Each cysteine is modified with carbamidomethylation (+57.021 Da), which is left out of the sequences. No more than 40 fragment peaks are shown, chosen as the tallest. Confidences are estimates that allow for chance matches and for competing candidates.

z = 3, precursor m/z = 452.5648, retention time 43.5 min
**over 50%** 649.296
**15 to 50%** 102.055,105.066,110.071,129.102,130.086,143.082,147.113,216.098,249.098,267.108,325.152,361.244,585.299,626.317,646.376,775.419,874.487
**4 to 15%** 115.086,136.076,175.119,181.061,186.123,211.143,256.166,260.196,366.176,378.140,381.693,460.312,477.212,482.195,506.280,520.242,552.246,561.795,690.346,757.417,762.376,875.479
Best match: SQEHVEGEVTLK - almost certain, 99%
Bond coverage: 9 of 11
Observed mass: 1354.673 Da
Explained peaks:
775.419 → y7
147.113 → y1
110.071 → imm H
646.376 → y6
129.102 → y1-H2O
626.317 → y11-NH3^2
874.487 → y8
130.086 → y1-NH3
361.244 → y3
216.098 → b2
102.055 → imm E
460.312 → y4
260.196 → y2
482.195 → b4
561.795 → y10-H2O^2
366.176 → int. EHV
506.280 → y9^2

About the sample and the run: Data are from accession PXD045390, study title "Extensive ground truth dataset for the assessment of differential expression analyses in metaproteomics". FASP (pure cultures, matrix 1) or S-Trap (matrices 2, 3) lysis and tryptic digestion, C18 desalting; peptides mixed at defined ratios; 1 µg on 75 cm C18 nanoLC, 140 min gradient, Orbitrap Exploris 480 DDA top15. The protein sample was treated with trypsin for digestion. Setup: Orbitrap Exploris 480, HCD.